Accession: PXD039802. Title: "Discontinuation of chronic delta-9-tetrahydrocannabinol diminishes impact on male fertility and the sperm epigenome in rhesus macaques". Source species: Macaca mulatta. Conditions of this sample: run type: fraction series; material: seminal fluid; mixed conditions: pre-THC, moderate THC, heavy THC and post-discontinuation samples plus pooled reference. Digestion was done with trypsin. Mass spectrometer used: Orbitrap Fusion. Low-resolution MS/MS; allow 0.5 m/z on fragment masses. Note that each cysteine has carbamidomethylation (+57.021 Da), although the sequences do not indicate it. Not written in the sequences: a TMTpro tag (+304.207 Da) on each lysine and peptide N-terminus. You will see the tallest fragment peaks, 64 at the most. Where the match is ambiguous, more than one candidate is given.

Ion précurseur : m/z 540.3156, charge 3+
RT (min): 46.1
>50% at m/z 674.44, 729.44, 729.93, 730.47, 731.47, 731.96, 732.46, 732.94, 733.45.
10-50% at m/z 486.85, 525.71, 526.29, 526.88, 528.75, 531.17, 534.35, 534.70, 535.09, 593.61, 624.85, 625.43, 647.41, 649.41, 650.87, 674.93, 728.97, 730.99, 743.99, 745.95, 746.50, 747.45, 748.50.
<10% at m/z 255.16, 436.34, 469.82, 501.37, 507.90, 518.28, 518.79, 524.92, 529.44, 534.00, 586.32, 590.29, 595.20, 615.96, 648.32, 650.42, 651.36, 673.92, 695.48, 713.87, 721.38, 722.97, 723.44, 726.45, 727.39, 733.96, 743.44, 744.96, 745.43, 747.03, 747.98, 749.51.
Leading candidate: RGPQQTLYVPR (99%)
Modified residues: only the fixed ones; Calculated mass: 1617.9276 Da; Precursor mass error: -1.6 ppm; Intensity explained: 18%; Protein: Beta-galactosidase-1-like protein (GLB1L, G7N8Z4); Location: 580-590; Organism: Macaca mulatta; Precursor neutral mass: 1617.925 Da; Order taken from the database: R1-G2, P3-Q4
Peak labels:
255.16: y2-NH3
436.34: b5++
486.85: b6++
501.37: b2-NH3
518.28: b2
534.35: y4
624.85: b8++
647.41: y5
648.32: y5 isotope
674.44: b9++
722.97: b10++
726.45: b4-NH3
743.44: b4
748.50: y6
749.51: y6 isotope